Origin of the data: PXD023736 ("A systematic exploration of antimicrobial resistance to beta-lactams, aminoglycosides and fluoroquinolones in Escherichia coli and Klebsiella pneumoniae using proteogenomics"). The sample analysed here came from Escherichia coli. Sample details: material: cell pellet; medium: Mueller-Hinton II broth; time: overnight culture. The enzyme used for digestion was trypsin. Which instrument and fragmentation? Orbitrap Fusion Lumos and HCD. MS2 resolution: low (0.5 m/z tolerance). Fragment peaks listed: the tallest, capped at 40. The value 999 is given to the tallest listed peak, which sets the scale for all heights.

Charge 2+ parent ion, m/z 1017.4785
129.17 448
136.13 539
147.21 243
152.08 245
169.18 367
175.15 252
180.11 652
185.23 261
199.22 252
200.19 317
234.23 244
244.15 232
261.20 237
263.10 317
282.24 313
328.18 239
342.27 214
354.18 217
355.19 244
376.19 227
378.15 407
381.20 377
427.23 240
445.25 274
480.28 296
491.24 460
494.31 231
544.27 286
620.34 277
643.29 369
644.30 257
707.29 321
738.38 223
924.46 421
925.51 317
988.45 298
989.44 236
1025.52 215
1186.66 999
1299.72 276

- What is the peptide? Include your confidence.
  1. LM[Oxidation]DDLGANVTPAIYYM[Oxidation]SK | firm, 99%

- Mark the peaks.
  147.21	y1
234.23	y2
381.20	y3
544.27	y4
707.29	y5
988.45	y8
261.20	b2
376.19	b3
491.24	b4
129.17	y1-H2O
244.15	b2-NH3
643.29	b6-H2O
1299.72	a13
136.13	imm Y
989.44	y8 isotope

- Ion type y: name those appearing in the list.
  y1, y2, y3, y4, y5 and y8.

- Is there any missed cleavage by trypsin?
  No, none.

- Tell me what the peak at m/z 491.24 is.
  Peak at m/z 491.24, assigned b4: the first 4 residues (LMDD), charge 1+.

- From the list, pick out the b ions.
  b2, b3 and b4.